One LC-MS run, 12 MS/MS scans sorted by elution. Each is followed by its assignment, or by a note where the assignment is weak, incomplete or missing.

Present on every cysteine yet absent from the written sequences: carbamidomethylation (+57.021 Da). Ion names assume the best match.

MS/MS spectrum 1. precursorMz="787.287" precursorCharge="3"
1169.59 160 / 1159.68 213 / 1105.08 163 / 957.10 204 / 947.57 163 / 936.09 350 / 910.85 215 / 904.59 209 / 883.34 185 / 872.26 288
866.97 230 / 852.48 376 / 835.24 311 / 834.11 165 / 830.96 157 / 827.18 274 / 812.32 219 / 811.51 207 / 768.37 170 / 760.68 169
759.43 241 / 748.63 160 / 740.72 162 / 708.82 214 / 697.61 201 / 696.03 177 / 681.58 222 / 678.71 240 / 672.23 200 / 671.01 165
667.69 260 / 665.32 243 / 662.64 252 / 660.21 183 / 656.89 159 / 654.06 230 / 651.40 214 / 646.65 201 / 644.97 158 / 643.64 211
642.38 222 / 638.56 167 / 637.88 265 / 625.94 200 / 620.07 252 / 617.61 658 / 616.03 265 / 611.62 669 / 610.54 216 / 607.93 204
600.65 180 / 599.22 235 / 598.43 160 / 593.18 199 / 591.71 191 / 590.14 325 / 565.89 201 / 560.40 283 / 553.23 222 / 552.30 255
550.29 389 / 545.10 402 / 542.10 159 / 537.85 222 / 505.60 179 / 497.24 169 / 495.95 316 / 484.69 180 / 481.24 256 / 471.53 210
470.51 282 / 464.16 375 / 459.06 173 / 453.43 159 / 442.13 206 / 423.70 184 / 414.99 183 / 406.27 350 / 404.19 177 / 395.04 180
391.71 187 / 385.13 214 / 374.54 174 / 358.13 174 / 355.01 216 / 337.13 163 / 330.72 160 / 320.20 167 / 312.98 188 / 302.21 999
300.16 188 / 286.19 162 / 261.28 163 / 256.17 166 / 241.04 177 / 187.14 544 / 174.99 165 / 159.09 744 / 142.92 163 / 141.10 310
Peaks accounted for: b3 302.21; a2 159.09; y11++ 617.61; b2 187.14; y4 545.10; y16-H3PO4++ 852.48; b16-H3PO4++ 759.43; b5-H2O 442.13
Match: DADASVNS(ph)GDDGDNDSEANM(ox)HK
Estimated confidence: tentative
Other possibilities: DADAS(ph)VNSGDDGDNDSEANM(ox)HK (doubtful); DADASVNSGDDGDNDS(ph)EANM(ox)HK (doubtful)
Protein match: Serine/threonine-protein kinase HAL5 (HAL5, P38970) | Location: 329-350

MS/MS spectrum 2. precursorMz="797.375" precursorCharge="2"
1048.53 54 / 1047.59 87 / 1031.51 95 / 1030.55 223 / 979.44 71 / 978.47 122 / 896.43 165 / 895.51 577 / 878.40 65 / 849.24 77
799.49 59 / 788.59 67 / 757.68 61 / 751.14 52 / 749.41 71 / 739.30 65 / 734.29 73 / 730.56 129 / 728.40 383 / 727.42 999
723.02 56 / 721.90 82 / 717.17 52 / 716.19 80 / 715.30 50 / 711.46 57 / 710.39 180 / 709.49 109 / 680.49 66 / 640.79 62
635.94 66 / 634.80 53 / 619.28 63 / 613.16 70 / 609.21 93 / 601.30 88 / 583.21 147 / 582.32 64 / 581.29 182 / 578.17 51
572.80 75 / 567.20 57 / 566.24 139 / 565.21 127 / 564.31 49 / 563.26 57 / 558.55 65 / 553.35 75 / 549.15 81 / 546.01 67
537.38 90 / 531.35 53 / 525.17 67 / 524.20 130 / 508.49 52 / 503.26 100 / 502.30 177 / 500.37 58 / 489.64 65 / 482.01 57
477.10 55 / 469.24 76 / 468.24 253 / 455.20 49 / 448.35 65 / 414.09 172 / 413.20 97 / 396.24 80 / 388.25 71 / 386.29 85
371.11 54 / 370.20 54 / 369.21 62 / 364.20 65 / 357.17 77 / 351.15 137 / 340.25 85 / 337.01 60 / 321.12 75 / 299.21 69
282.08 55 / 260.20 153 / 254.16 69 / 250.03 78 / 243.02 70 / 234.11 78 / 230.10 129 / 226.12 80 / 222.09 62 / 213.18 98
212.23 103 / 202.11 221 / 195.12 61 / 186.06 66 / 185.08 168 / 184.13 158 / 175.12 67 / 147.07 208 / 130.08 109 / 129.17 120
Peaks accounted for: y6 727.42; y8 895.51; y6 isotope 728.40; a2 202.11; y1 147.07; y6-NH3 710.39; y4 502.30; b4-NH3 414.09; y8 isotope 896.43; y2 260.20; b2 230.10; y9-H3PO4 978.47; y1-H2O 129.17; y6-H2O 709.49; b4-H2O 413.20; b6-H3PO4 601.30; b8-H2O 849.24; y3 388.25; y9-H3PO4 isotope 979.44; b3-H2O 299.21; y6-NH3 isotope 711.46
Match: QTSNST(ph)PAPQNQIK
Estimated confidence: leaning
Other possibilities: QTSNS(ph)TPAPQNQIK (doubtful)
Protein match: Vesicle-associated membrane protein-associated protein SCS2 (SCS2, P40075) | Location: 199-212

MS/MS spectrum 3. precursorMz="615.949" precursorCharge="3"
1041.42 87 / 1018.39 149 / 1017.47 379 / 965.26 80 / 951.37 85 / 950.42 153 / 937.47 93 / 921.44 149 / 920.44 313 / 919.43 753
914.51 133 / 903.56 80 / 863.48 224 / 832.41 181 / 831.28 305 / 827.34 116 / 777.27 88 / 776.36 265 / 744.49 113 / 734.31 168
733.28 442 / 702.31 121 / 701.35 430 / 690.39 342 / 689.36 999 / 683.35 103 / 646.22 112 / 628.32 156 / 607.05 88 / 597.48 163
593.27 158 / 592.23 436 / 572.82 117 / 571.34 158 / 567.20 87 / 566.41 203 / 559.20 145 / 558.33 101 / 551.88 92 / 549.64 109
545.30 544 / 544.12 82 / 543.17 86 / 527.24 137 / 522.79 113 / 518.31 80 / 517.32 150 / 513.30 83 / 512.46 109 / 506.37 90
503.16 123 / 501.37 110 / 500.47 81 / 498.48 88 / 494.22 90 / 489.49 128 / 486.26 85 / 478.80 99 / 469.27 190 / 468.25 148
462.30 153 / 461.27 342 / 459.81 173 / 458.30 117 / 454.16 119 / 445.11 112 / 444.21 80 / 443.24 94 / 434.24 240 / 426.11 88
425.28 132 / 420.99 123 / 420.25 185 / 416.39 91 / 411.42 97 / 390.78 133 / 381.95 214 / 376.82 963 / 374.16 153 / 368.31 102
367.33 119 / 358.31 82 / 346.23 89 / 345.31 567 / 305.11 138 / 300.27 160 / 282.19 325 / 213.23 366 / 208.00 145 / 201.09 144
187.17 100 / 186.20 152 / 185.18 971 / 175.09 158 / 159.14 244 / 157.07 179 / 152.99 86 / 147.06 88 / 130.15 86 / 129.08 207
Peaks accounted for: y6 689.36; y6++ 345.31; b5 545.30; y5 592.23; b7-H3PO4 701.35; y6 isotope 690.39; y4 461.27; y7 776.36; y8 863.48; a1 129.08; y1-H2O 157.07; y1 175.09; y5 isotope 593.27; y9 950.42; y3 374.16; a5 517.32; b7-H3PO4 isotope 702.31; b4 458.30; y4-H2O or b9-H3PO4++ 443.24; y7 isotope 777.27; y9 isotope 951.37; b9-H2O 965.26
Match: RLSTSSS(ph)PSSSPMSAQR
Estimated confidence: tentative
Other possibilities: RLSTSS(ph)SPSSSPMSAQR (doubtful); RLSTSSSPS(ph)SSPMSAQR (doubtful)
Protein match: Protein phosphatase type 2A regulatory subunit RTS3 (RTS3, P53289) | Location: 45-61

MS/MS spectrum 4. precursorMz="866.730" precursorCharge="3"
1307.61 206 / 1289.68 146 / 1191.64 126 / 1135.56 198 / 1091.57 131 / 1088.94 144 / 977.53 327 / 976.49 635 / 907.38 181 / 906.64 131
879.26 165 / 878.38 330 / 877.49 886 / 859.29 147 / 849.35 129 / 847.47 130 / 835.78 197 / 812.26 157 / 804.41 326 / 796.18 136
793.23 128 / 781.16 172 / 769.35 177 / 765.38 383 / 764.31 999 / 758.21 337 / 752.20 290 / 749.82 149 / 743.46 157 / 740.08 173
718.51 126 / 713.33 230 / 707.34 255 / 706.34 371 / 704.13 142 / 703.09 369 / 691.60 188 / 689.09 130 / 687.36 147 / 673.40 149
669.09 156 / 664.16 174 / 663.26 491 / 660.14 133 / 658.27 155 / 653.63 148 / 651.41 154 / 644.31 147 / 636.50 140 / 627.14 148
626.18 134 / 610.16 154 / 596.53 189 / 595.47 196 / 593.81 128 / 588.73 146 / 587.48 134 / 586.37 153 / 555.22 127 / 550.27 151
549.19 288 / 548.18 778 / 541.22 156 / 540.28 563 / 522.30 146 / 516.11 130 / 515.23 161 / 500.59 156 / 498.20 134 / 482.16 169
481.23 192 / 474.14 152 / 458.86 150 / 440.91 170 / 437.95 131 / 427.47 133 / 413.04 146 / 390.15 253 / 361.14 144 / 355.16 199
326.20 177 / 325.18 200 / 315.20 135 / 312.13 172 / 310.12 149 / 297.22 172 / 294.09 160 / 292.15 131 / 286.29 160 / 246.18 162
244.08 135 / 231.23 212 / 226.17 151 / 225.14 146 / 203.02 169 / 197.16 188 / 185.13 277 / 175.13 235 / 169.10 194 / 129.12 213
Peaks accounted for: y8 764.31; y9 877.49; y6 548.18; y10 976.49; y7 663.26; y8 isotope 765.38; b8 758.21; y9 isotope 878.38; y10 isotope 977.53; y6 isotope 549.19; y4 390.15; y1 175.13; y7 isotope 664.16; y2 or y5++ 246.18; b9-NH3 or b18++ 812.26; y5-NH3 474.14; b7 644.31; b2 244.08; b7-H2O 626.18; b6-H2O 555.22
Match: ENAGSNANATSSGSTDSAVITDGTSGAR
Estimated confidence: fairly confident
Calculated mass: 2597.1437 Da | Share of listed intensity explained: 34% | Protein match: Transcriptional regulator MIT1 (MIT1, P40002) | Location: 87-114 | Order taken from the database: E1-N2, A3-A7, A9-A18, G23-T24, S25-A27

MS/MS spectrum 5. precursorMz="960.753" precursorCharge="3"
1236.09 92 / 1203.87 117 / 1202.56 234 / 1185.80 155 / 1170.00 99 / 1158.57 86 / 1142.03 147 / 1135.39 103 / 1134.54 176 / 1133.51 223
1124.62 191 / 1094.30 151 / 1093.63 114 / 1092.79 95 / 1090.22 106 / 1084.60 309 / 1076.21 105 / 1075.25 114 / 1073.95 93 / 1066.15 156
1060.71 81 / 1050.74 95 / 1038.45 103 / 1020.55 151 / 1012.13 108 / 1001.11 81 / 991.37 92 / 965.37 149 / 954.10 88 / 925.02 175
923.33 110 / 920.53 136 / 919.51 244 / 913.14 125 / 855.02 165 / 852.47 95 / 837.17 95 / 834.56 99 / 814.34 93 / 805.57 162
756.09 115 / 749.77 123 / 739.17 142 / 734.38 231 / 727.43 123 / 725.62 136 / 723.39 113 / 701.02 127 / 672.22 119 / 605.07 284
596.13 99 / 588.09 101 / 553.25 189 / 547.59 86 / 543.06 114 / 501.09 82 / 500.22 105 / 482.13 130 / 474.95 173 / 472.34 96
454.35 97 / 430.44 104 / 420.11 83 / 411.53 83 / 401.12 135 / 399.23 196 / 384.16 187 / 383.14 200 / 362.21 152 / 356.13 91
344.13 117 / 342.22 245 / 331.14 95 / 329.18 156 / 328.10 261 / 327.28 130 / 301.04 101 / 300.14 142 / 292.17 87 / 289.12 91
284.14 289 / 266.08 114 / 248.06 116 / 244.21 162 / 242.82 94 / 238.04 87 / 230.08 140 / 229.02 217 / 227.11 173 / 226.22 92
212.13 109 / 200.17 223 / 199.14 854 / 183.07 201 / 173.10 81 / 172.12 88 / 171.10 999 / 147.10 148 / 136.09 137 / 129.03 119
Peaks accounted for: a2 171.10; b2 199.14; b3 328.10; y8 919.51; y11-H3PO4 1202.56; y6 734.38; y10 1133.51; b4 399.23; y10 isotope 1134.54; b17++ 925.02; y3 362.21; y18++ 1020.55; y1 147.10; y8 isotope 920.53; y2 248.06; b5 500.22; b19++ 1038.45; b20++ 1073.95
Match: VVEATPEDGT(ph)ASSQKS(ph)TINAENENTK
Estimated confidence: doubtful
Other possibilities: VVEATPEDGTASS(ph)QKS(ph)TINAENENTK (doubtful); VVEATPEDGTAS(ph)SQKS(ph)TINAENENTK (doubtful); VVEATPEDGT(ph)ASS(ph)QKSTINAENENTK (doubtful)

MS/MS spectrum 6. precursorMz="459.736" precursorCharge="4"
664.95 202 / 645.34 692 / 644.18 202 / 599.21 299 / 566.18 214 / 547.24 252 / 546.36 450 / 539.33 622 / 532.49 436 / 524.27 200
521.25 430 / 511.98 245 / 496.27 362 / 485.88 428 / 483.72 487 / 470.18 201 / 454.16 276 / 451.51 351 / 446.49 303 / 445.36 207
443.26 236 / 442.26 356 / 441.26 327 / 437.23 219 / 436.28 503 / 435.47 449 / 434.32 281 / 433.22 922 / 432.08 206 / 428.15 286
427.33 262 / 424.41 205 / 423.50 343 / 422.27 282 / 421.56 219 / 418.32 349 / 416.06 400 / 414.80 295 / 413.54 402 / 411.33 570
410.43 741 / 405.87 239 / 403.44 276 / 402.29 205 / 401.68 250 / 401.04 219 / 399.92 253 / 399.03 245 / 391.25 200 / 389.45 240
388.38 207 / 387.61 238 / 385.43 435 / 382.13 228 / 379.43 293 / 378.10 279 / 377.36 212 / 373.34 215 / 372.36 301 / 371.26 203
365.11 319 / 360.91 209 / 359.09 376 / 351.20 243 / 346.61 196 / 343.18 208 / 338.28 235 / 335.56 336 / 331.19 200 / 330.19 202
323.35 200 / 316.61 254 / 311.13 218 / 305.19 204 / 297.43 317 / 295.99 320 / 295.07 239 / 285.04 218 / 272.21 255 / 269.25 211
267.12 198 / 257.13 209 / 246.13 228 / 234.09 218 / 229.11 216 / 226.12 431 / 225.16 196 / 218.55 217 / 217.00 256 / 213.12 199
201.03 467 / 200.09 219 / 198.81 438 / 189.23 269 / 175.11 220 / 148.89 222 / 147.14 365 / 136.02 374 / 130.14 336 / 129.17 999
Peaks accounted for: y4 433.22; y6 645.34; b8++ 483.72; y5 546.36; precursor-H3PO4++++ 435.47; b9++ 532.49; y1 147.14; b5 599.21; y4 isotope 434.32; b3 399.03; a2 234.09; b4 470.18
Match: NFHAEVS(ph)TPQVLSAKK
Estimated confidence: tentative
Other possibilities: NFHAEVST(ph)PQVLSAKK (doubtful)
Protein match: Homocitrate synthase, cytosolic isozyme (LYS20, P48570) | Location: 389-404

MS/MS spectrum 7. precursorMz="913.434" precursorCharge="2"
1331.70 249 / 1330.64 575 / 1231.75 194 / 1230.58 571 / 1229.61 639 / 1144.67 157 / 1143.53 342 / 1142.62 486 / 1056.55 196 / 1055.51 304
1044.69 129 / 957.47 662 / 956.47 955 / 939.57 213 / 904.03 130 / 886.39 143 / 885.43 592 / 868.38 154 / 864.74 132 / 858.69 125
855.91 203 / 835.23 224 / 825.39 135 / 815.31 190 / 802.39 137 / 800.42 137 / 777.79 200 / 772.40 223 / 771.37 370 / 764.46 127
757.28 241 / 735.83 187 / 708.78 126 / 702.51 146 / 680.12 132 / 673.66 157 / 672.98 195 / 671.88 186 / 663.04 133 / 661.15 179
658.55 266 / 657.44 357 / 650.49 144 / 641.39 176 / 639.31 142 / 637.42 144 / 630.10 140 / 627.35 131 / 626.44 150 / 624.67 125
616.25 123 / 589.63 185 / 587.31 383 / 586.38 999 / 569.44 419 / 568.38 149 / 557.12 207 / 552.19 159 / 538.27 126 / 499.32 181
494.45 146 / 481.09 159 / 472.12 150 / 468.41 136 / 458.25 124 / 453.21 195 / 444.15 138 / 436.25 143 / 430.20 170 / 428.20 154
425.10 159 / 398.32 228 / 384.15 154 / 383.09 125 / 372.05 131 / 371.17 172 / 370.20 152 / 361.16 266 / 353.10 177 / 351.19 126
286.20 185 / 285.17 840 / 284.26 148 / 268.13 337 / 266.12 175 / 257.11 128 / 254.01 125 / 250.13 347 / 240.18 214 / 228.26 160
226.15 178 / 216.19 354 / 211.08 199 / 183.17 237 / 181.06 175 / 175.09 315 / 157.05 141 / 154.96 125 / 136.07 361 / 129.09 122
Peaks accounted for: y5 586.38; y9 956.47; b3-H3PO4 285.17; y12 1229.61; y8 885.43; y13 1330.64; y12 isotope 1230.58; y11 1142.62; y5 isotope 587.31; y7 771.37; y6 657.44; b2 216.19; y11 isotope 1143.53; y1 175.09; y10 1055.51; y3 361.16; y13 isotope 1331.70; y10 isotope 1056.55; b5-H3PO4 499.32; y8-NH3 868.38; y8 isotope 886.39; y6-H2O 639.31; y1-H2O 157.05; y2-NH3 257.11; b3 383.09
Match: SQS(ph)LTSSVANNAPQSVR
Estimated confidence: fairly confident
Other possibilities: S(ph)QSLTSSVANNAPQSVR (doubtful)
Calculated mass: 1824.8367 Da | Share of listed intensity explained: 42% | Protein match: EH domain-containing and endocytosis protein 1 (EDE1, P34216) | Location: 1006-1022 | Order taken from the database: S1-Q2, P13-Q14, S15-V16

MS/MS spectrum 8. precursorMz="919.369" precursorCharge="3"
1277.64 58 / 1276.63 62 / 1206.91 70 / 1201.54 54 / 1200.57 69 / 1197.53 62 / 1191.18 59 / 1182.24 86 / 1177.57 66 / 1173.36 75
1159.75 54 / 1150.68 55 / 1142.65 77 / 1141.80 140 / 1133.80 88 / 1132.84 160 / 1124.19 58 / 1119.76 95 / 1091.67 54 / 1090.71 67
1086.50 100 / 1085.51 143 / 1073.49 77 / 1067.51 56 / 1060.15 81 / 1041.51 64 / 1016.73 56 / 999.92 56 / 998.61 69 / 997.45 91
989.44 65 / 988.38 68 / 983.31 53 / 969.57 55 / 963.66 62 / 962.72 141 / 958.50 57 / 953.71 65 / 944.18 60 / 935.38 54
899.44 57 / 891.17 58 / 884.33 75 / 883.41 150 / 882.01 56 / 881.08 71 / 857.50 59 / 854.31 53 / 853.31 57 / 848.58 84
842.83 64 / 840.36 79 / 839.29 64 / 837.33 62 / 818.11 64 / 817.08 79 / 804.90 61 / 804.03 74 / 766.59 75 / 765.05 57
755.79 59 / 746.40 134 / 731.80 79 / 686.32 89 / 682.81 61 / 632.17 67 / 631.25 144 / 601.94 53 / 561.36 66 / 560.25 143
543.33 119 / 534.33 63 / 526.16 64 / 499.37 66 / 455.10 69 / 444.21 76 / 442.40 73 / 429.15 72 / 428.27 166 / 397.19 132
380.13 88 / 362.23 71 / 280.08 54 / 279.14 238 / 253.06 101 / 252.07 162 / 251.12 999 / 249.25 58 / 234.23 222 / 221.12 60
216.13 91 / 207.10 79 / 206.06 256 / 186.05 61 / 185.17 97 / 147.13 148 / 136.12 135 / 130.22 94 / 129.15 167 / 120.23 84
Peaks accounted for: a2 251.12; b2 279.14; y2 234.23; y1-H2O 129.15; y7 883.41; y1 147.13; y5 631.25; y9 1085.51; y4 560.25; y17-H3PO4++ or y16++ 962.72; imm(Y) 136.12; y6 746.40; y3 397.19; y9++ or y4-NH3 543.33; y9 isotope 1086.50; y2-H2O 216.13; b3 380.13; imm(F) 120.23; y7 isotope 884.33; y10 1200.57; b8 988.38; y5 isotope 632.17; y4 isotope 561.36; b11 1276.63; b11 isotope 1277.64; y10 isotope 1201.54
Match: MFTSTS(ph)PRNSSS(ph)LDSDHDAYYSK
Estimated confidence: doubtful
Other possibilities: MFTSTS(ph)PRNSS(ph)SLDSDHDAYYSK (doubtful); MFTS(ph)TSPRNSSS(ph)LDSDHDAYYSK (doubtful); MFTS(ph)TSPRNSS(ph)SLDSDHDAYYSK (doubtful)

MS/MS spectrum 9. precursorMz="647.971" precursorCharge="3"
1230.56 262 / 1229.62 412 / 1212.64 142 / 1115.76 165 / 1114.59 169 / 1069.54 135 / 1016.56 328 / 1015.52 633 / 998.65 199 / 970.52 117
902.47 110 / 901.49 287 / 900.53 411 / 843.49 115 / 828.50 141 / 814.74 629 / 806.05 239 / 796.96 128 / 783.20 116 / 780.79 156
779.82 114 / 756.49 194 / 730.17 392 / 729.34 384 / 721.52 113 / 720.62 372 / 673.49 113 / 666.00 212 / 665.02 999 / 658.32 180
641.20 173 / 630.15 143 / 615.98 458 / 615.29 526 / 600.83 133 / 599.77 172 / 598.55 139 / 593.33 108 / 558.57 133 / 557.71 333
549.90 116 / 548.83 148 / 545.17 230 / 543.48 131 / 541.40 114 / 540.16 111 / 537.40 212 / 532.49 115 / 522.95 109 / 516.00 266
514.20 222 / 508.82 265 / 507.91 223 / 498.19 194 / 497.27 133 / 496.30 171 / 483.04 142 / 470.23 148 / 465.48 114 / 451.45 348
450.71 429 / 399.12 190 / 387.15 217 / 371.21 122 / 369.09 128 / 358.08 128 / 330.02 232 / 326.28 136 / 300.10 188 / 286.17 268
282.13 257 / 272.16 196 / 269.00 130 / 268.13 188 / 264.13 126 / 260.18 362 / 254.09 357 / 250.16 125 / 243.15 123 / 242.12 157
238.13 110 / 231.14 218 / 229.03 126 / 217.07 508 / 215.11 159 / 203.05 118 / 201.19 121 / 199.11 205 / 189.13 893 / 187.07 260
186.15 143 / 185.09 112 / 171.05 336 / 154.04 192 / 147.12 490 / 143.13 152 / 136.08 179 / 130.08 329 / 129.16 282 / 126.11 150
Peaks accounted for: y12++ 665.02; a2 189.13; y9 1015.52; b2 217.07; y1 147.12; y8++ 450.71; y11 1229.62; y8 900.53; y13++ or y6 729.34; y2 260.18; y10++ 557.71; y9 isotope 1016.56; y8 isotope 901.49; b3-H3PO4 286.17; y11 isotope 1230.56; b4-H3PO4 387.15; b2-H2O 199.11; y5 658.32; y10 1114.59; y3-H2O 371.21; y7 843.49; y14++ 779.82
Match: SES(ph)TEVDVDGNAIREIK
Estimated confidence: fairly confident
Other possibilities: SEST(ph)EVDVDGNAIREIK (doubtful)
Calculated mass: 1940.8728 Da | Share of listed intensity explained: 35% | Protein match: Low specificity L-threonine aldolase (GLY1, P37303) | Location: 367-383 | Order taken from the database: S1-E2, T4-E5, N11-A12, I13-E15

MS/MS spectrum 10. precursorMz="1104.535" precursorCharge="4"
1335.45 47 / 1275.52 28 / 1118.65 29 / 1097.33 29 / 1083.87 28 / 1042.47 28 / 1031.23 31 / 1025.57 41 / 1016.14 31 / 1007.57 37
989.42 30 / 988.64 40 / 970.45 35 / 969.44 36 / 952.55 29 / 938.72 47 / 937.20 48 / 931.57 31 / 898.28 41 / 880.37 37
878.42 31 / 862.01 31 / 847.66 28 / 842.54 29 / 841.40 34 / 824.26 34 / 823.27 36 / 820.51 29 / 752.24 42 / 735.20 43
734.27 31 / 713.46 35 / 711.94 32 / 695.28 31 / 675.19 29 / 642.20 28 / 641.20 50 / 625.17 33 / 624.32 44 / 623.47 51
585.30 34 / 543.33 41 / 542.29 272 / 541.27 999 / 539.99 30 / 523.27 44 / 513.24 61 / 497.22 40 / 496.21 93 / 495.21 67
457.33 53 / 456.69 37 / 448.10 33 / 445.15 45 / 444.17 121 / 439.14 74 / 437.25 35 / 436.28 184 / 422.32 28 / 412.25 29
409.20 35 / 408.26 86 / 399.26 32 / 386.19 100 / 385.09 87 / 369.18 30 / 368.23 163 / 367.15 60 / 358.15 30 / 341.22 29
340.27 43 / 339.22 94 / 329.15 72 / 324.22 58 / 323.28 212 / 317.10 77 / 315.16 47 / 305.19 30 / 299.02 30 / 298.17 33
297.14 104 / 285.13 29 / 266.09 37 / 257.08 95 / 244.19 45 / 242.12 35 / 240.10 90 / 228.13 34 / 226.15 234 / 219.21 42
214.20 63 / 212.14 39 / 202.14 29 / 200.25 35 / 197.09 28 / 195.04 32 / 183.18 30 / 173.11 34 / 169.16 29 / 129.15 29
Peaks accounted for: y5 541.27; y5 isotope 542.29; b3-H2O 226.15; b5-H2O 368.23; y4 444.17; b4-H2O 297.14; b5 386.19; b6 457.33; b4 315.16; b3 244.19; y4 isotope 445.15; y5-H2O 523.27; y2 219.21; b10 969.44; b8 713.46; b9 841.40; b7 585.30; b5-H2O isotope 369.18
Match: AATAAAQQQQQQQQQQQQQQQQHQTQSISNDMQVPPQIS
Estimated confidence: fairly confident
Calculated mass: 4414.0705 Da | Share of listed intensity explained: 40% | Protein match: Cyclin-dependent kinases regulatory subunit (CKS1, P20486) | Location: 112-150 | Order taken from the database: A1-T3, Q11-V34, P36-Q37, I38-S39

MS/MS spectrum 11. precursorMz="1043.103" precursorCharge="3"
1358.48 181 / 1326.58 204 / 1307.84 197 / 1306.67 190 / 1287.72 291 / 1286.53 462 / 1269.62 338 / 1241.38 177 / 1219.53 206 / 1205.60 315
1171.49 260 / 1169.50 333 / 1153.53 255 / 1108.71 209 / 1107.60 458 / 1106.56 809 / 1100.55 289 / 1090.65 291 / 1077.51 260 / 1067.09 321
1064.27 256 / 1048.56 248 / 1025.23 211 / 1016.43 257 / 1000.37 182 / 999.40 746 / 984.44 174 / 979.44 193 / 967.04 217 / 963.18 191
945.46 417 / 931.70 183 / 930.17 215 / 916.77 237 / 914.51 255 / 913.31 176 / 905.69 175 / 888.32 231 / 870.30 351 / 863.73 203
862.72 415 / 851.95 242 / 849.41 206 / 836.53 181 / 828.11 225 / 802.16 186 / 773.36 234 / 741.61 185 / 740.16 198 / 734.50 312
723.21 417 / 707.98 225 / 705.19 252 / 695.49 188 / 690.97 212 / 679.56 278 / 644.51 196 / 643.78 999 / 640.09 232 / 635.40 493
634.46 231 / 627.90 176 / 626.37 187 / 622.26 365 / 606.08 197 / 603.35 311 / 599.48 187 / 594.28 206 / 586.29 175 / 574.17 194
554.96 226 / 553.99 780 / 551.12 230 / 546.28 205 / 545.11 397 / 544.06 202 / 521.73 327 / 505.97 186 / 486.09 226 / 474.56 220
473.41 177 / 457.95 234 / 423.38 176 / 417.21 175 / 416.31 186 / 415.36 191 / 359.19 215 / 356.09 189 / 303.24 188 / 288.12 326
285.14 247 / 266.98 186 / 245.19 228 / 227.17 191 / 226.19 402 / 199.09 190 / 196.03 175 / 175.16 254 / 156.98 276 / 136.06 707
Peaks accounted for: b11-H3PO4++ 643.78; y9 1106.56; y9++ 553.99; b8-H2O 999.40; imm(Y) 136.06; b10++ or y10++ 635.40; b11-H3PO4 1286.53; y9 isotope 1107.60; y7 862.72; b5-H2O 622.26; y10 1269.62; y5++ 288.12; y6 734.50; b11-H3PO4 isotope 1287.72; b9-H3PO4 1100.55; b12-H3PO4++ 679.56; b10-H3PO4 1171.49; b7 888.32; b2 245.19; b13-H3PO4++ 707.98; y17++ or b17++ 930.17; y7 isotope 863.73; b24-H3PO4++ 1307.84; y2 303.24; b8-H2O isotope 1000.37; b10-H3PO4++ 586.29
Match: (ac)-SDEEHTFET(ph)ADAGSSATYPM(ox)QCSALRK
Estimated confidence: tentative
Other possibilities: (ac)-SDEEHTFETADAGSS(ph)ATYPM(ox)QCSALRK (doubtful); (ac)-SDEEHT(ph)FETADAGSSATYPM(ox)QCSALRK (doubtful); (ac)-SDEEHTFETADAGS(ph)SATYPM(ox)QCSALRK (doubtful)
Protein match: Eukaryotic translation initiation factor 5A-1 (HYP2, P23301) | Location: 2-28

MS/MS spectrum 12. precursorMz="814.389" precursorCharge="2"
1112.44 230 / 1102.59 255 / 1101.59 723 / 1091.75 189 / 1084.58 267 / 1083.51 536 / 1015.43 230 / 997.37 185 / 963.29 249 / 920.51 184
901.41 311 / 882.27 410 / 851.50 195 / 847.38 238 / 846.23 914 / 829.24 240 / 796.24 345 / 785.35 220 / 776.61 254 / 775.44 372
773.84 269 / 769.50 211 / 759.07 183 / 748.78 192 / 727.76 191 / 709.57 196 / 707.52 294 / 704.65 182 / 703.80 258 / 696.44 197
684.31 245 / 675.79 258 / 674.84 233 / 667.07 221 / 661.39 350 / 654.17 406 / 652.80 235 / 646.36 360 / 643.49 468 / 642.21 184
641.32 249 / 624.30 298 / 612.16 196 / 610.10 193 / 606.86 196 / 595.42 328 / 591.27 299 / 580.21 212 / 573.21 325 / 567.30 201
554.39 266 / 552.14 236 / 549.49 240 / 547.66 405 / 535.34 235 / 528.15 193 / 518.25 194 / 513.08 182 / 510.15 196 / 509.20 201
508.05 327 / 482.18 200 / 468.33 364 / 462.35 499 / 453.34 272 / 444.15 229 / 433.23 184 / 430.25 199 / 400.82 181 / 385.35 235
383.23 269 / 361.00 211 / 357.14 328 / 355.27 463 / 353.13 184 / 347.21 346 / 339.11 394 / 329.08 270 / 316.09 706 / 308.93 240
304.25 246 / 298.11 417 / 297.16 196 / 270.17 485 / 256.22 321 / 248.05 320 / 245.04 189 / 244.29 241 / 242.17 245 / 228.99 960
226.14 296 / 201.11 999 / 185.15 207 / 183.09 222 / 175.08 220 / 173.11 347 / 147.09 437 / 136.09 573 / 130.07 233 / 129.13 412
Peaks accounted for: a2 201.11; b2 228.99; y8 846.23; y11-H3PO4 1101.59; b3 316.09; y4 462.35; y1 147.09; b3-H2O 298.11; y1-H2O 129.13; y7 775.44; y6 661.39; y3 347.21; y2 248.05; y11-H3PO4 isotope 1102.59; b7-H3PO4 684.31; y8 isotope 847.38; y10 1112.44
Match: DLSLSS(ph)VANAQDVTK
Estimated confidence: leaning
Other possibilities: DLSLS(ph)SVANAQDVTK (doubtful)
Protein match: Flavin carrier protein 1 (FLC1, Q08967) | Location: 769-783

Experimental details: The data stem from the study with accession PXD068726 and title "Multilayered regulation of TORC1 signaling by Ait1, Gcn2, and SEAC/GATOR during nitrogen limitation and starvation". Material from Saccharomyces cerevisiae was analysed. Digestion was done with trypsin. Run on Orbitrap Fusion Lumos. Low-resolution MS/MS; allow 0.5 m/z on fragment masses.